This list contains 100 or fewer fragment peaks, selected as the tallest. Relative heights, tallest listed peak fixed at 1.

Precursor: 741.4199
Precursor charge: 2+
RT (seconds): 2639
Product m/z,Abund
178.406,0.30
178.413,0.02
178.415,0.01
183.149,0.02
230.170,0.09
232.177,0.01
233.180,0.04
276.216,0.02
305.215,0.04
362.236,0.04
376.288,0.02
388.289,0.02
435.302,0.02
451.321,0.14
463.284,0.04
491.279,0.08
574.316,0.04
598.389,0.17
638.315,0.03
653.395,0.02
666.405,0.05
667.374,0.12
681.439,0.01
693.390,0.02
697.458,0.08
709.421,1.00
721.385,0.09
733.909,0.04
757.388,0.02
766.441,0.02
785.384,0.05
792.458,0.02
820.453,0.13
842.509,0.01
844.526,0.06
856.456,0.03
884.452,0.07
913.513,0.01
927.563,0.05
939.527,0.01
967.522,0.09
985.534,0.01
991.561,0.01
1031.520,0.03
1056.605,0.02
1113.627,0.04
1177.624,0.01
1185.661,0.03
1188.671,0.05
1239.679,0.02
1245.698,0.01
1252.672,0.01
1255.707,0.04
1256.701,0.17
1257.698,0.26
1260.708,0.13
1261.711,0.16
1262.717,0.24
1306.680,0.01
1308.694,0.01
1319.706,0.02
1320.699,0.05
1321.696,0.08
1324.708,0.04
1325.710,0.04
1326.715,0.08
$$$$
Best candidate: [TMTpro]-GEM[Oxidation]FVFK[TMTpro] (prob. 0.99)
Modified residues: a TMTpro tag on the N-terminus, oxidation on M3 and a TMTpro tag on K7 | Chemical formula: C57[13C]14H110N10[15N]4O17S | Theoretical neutral mass: 1480.8245 Da | Error: +0.5 ppm | Explained intensity: 49% | Neutral mass: 1480.825 Da
Interpreted peaks: y1 451.321, y2 598.389, y3 697.458, y4 844.526, y5 991.561, b1 362.236, b2 491.279, b3 638.315, b4 785.384, b5 884.452, b6 1031.520, y5-CH4SO 927.563, y6-CH4SO 1056.605, b3-CH4SO 574.316, b4-CH4SO 721.385, b5-CH4SO 820.453, b6-CH4SO 967.522, a2 463.284, a4 757.388, a5 856.456, p-CH4SO++ 709.421, whole tag 305.215

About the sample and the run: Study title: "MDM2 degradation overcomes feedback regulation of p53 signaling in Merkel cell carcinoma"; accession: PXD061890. The sample originates from Homo sapiens. The protease here was trypsin. Acquisition: HCD on Orbitrap Fusion Lumos.